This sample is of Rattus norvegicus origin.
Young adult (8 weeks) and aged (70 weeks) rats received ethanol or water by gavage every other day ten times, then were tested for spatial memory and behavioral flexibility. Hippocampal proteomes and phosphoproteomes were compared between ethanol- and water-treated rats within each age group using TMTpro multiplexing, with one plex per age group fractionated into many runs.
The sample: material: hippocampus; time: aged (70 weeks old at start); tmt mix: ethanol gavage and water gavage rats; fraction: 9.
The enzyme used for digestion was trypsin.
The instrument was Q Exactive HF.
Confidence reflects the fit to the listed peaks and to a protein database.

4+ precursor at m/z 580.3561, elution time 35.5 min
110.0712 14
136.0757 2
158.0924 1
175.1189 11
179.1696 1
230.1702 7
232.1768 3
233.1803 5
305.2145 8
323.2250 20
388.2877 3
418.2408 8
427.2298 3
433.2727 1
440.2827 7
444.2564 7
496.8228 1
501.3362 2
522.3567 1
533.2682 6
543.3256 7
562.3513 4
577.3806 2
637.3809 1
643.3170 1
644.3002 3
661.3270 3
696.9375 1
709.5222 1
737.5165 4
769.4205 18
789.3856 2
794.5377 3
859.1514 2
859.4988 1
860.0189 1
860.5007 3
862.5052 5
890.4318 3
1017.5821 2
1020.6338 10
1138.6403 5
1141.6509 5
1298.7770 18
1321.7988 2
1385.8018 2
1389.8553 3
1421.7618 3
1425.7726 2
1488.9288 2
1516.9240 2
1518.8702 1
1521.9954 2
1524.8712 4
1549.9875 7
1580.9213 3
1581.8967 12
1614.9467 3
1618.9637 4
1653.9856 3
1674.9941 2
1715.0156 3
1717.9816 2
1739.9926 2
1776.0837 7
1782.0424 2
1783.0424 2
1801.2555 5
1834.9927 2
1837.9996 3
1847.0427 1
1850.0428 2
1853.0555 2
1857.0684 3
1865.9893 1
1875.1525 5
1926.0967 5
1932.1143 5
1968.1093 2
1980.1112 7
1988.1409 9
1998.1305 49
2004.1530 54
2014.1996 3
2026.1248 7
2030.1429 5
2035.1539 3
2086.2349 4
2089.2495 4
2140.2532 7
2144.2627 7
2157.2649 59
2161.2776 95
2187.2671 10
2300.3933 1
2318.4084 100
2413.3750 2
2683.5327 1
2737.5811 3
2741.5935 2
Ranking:
  (tmtpro)-K(tmtpro)GPEPK(tmtpro)PEVPATR (99%)
Elemental formula: C86[13C]21H179N21[15N]6O28; Calculated monoisotopic mass: 2317.3940 Da; Precursor error: +0.6 ppm; Explained intensity: 30%; Backbone bonds with an ion: 7 of 12; Precursor neutral mass: 2317.395 Da; Order taken from the database: P3-E4, P5-K6, P7-E8, P10-T12
Assigned peaks:
175.12	y1 +R
444.26	y4 +PAT
543.33	y5 +V
769.42	y7 +PE
1298.78	y9 +PK(tmtpro)
1524.87	y11 +PE
1581.90	y12 +G
737.52	b1 +(tmtpro)-K(tmtpro)
794.54	b2 +G
1020.63	b4 +PE
1549.99	b6 +PK(tmtpro)
1776.08	b8 +PE
1875.15	b9 +V
158.09	y1-NH3
427.23	y4-NH3
709.52	a1
1522.00	a6
2318.41	parent
305.21	tag ion